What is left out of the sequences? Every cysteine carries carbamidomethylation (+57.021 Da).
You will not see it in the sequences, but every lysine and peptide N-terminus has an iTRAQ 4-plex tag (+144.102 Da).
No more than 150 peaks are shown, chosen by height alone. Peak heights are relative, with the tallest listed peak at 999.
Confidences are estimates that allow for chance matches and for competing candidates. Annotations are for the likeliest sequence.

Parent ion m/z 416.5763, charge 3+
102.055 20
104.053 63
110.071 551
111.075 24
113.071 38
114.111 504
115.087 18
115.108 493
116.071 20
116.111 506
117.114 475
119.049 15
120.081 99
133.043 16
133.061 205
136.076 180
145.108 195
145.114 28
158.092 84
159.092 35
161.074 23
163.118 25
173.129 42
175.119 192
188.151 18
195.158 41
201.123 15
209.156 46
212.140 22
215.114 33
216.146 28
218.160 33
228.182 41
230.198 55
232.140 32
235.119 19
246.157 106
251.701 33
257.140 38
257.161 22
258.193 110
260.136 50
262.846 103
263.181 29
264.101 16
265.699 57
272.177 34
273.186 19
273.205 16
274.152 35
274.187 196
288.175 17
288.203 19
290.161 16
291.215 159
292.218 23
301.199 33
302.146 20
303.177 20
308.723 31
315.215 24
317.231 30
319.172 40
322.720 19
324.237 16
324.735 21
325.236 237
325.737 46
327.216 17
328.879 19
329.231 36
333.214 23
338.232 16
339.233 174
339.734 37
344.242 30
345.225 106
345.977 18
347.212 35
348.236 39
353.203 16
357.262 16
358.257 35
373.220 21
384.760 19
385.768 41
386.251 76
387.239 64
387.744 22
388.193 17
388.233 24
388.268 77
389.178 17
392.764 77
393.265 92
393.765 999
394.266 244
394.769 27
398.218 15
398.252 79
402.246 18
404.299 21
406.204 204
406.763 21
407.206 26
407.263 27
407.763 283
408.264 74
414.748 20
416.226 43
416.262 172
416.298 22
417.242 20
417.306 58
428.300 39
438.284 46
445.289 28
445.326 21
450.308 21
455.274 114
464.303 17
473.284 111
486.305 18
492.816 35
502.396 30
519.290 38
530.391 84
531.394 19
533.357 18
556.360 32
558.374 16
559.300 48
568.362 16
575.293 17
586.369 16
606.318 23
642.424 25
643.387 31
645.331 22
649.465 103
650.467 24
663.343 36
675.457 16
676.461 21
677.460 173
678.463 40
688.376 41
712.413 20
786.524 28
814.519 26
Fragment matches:
104.053 immonium M
110.071 immonium H
111.075 immonium H 13C
114.111 reporter
115.108 reporter
116.111 reporter
117.114 reporter
120.081 immonium F
133.061 y1
145.108 cleaved tag
209.156 b1^2+
264.101 y2
265.699 b2^2+
339.233 b3^2+
339.734 b3^2+ 13C
398.218 int LFH
407.763 b4^2+
408.264 b4^2+ 13C
464.303 b5^2+
492.816 b6^2+
502.396 a2
530.391 b2
531.394 b2 13C
649.465 a3
650.467 a3 13C
677.460 b3
678.463 b3 13C
786.524 a4
814.519 b4
Peptide: KLFHLGMN
Chance of being right: 99%
Other possibilities: none
Modifications: only the fixed ones; Chemical formula: C52[13C]6H94N14[15N]2O12S; Monoisotopic mass: 1246.7100 Da; Share of listed intensity explained: 41%; Bond coverage: 7 of 7; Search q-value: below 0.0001; Protein: Sulfide:quinone oxidoreductase, mitochondrial (Sqor, Q9R112); Position in protein: 443-450; Precursor neutral mass: 1246.707 Da; Order not fixed by the main ion series: none

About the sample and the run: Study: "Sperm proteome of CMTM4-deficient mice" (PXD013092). Species: Mus musculus. Sample conditions: material: sperm; itraq mix: Cmtm4 knockout and wild type. Digest: trypsin. Analysis was carried out on Q Exactive.